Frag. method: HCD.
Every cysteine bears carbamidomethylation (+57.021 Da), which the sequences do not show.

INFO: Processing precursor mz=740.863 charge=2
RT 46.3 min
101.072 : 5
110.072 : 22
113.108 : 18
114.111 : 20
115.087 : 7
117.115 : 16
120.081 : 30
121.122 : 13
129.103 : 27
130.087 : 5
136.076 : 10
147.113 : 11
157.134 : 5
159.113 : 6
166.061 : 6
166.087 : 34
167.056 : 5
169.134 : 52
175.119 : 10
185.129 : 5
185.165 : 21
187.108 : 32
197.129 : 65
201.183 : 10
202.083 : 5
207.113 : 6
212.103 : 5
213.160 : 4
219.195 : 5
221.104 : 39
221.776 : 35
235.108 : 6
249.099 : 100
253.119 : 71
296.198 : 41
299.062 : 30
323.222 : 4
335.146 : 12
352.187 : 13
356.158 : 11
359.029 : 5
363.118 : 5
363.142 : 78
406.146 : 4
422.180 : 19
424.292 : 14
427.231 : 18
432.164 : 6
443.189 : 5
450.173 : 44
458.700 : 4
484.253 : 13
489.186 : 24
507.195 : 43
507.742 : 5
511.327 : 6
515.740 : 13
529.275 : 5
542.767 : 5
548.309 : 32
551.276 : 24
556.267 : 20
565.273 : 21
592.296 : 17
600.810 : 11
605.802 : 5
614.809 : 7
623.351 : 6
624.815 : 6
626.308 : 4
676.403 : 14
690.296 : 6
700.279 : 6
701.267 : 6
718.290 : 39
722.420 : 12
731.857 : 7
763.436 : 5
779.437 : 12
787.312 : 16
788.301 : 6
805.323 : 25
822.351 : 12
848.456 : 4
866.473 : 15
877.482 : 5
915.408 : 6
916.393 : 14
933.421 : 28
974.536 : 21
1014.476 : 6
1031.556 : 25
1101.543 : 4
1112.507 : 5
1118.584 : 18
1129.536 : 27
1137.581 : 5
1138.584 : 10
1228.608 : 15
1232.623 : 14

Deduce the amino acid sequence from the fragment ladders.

A neutral mass of 1479.711 Da follows from the precursor at m/z 740.863 with charge 2+.

Reading the y ions from the C-terminus, with water plus a proton (19.018) as the start:
y1 166.087: +147.069 = F
y2 253.119: +87.032 = S
y3 352.187: +99.068 = V
y5 548.309: +196.122 = a gap, perhaps P + V
y6 676.403: +128.094 = K
y7 763.436: +87.033 = S
y8 877.482: +114.046 = N
y9 974.536: +97.054 = P
y10 1031.556: +57.020 = G
y11 1118.584: +87.028 = S
y12 1232.623: +114.039 = N
Difference between MH+ and the last y ion: 248.10 = a gap, perhaps M(+15.99) + T

b ladder, starting at 1.007 for a proton, read from the N-terminus:
b2 249.099: +248.092 = a gap, perhaps M(+15.99) + T
b3 363.142: +114.043 = N
b4 450.173: +87.031 = S
b5 507.195: +57.022 = G
b7 718.290: +211.095 = a gap, perhaps N + P
b8 805.323: +87.033 = S
b9 933.421: +128.098 = K
b11 1129.536: +196.115 = a gap, perhaps P + V
b12 1228.608: +99.072 = V
From the last b ion up to MH+ less water: 234.10 = a gap, perhaps A + Y, or F + S, or H + P

Result: [248.092]NSGPNSK[196.115]VSF, incomplete where a mass is shown.

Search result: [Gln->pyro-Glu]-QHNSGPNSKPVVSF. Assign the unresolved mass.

248.092 = [Gln->pyro-Glu]-QH (calculated 248.091)
196.115 = PV (calculated 196.121)
Its calculated mass is 1479.711 Da, and the precursor gives 1479.711.

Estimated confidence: 99%
Peak annotations: 101.072: imm. Q, 110.072: imm. H, 120.081: imm. F, 159.113: int VS-CO, 166.087: y(1), 169.134: int PV-CO, 187.108: int VS, 197.129: int PV, 202.083: int NS, 212.103: int PN, 221.104: a(2), 235.108: y(2)-H2O, 249.099: b(2), 253.119: y(2), 296.198: int PVV, 335.146: a(3), 352.187: y(3), 356.158: int NSGP, 363.142: b(3), 422.180: a(4), 424.292: int KPVV, 427.231: int PNSK, 432.164: b(4)-H2O, 450.173: b(4), 458.700: b(9)-NH3^2, 489.186: b(5)-H2O, 507.195: b(5), 515.740: b(10)^2, 548.309: y(5), 556.267: b(11)-H2O^2, 565.273: b(11)^2, 605.802: b(12)-H2O^2, 614.809: b(12)^2, 623.351: int PNSKPV, 676.403: y(6), 690.296: a(7), 700.279: b(7)-H2O, 701.267: b(7)-NH3, 718.290: b(7), 731.857: p-H2O^2, 763.436: y(7), 787.312: b(8)-H2O, 788.301: b(8)-NH3, 805.323: b(8), 877.482: y(8), 915.408: b(9)-H2O, 916.393: b(9)-NH3, 933.421: b(9), 974.536: y(9), 1031.556: y(10), 1101.543: a(11), 1112.507: b(11)-NH3, 1118.584: y(11), 1129.536: b(11), 1228.608: b(12), 1232.623: y(12)